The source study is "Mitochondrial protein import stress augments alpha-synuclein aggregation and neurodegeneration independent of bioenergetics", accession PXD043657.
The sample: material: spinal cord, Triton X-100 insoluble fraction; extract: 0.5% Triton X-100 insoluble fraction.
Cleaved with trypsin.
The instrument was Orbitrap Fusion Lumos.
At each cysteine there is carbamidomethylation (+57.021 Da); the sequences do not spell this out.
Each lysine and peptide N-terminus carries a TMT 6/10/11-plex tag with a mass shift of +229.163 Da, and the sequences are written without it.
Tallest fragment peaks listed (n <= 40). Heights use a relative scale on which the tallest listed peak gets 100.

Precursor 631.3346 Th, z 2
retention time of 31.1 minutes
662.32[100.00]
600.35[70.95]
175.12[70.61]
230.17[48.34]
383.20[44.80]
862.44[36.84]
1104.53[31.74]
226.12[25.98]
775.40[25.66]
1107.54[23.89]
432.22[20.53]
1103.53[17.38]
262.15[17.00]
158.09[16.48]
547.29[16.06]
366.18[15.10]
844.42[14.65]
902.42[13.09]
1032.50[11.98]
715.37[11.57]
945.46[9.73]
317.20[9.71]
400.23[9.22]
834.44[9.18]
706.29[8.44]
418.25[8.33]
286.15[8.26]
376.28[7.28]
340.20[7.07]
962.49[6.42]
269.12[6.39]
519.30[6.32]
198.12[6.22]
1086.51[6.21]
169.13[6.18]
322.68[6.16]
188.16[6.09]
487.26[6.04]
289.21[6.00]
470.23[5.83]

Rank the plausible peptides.
STEDLSPQR, very high

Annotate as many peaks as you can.
y1-17	158.09
y1	175.12
int PQ-28	198.12
int PQ	226.12
cleaved tag	230.17
y2-17	286.15
a1	289.21
b1	317.20
y3-17	383.20
y3	400.23
b2	418.25
y4-17	470.23
y4	487.26
a3	519.30
b3	547.29
y5	600.35
b4	662.32
y6	715.37
b5	775.40
a6	834.44
y7	844.42
b6	862.44
y8	945.46